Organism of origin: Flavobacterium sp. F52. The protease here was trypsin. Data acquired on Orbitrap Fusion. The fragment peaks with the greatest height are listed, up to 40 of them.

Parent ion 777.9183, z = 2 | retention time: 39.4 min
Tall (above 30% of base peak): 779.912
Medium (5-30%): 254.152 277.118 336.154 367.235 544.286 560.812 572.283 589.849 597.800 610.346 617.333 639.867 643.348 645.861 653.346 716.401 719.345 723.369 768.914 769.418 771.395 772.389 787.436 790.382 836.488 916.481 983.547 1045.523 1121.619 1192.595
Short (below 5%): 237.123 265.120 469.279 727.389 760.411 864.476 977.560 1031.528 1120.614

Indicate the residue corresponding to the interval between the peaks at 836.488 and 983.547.
The spacing comes out at 147.059. That corresponds to phenylalanine (F), residue mass 147.068.

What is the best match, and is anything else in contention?
TYAVHFALQYLTK - 0.99

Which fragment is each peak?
{"237.123": "a2", "265.120": "b2", "336.154": "b3", "544.286": "a5", "560.812": "y9(2+)", "572.283": "b5", "597.800": "b10(2+)", "610.346": "y10(2+)", "645.861": "y11(2+)", "719.345": "b6", "727.389": "y12(2+)", "768.914": "parent-18(2+)", "769.418": "parent-17(2+)", "772.389": "b7-18", "790.382": "b7", "836.488": "y7", "983.547": "y8", "1031.528": "b9", "1120.614": "y9"}

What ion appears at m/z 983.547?
The peak at m/z 983.547 is the ion y8, which here means the last 8 residues (FALQYLTK), charge 1+.